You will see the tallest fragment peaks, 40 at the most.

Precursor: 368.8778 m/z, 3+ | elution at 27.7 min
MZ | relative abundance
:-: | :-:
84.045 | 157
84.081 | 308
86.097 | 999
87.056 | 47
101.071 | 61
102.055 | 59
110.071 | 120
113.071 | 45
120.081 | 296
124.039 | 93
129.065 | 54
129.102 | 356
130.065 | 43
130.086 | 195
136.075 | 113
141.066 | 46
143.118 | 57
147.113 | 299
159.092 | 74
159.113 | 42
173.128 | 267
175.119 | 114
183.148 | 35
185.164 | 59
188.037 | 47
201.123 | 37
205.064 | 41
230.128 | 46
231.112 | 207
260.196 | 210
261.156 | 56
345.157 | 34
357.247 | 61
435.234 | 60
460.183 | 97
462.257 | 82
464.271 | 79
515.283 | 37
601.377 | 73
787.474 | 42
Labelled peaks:
y1	147.113
y5	601.377
y7	787.474
y1-H2O	129.102
y1-NH3	130.086
a2	143.118
imm(K-NH3)	84.081
imm(L/I)	86.097
imm(N)	87.056
What it could be:
- IGM(+15.99)SVNALRK | good
Mods: oxidation on M3; Formula: C46H85N15O14S; Monoisotopic mass: 1103.6121 Da; Cleavages seen: 3 of 9; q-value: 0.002; From protein: Transcription elongation factor A protein 1 (Tcea1, P10711); Residues: 46-55; Measured neutral mass: 1103.612 Da; Stretches of unproven order: I1-M3, S4-V5, N6-R9

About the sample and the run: The origin of the sample is Mus musculus. Recorded for this sample: material: retina; genotype: wild type; health: healthy; time: postnatal day 38; setting: dark rearing to postnatal day 28, then cyclic light rearing for 9 days; sex: female. The enzyme used for digestion was trypsin. The fragmentation method was HCD, and the measurements were made on Q Exactive.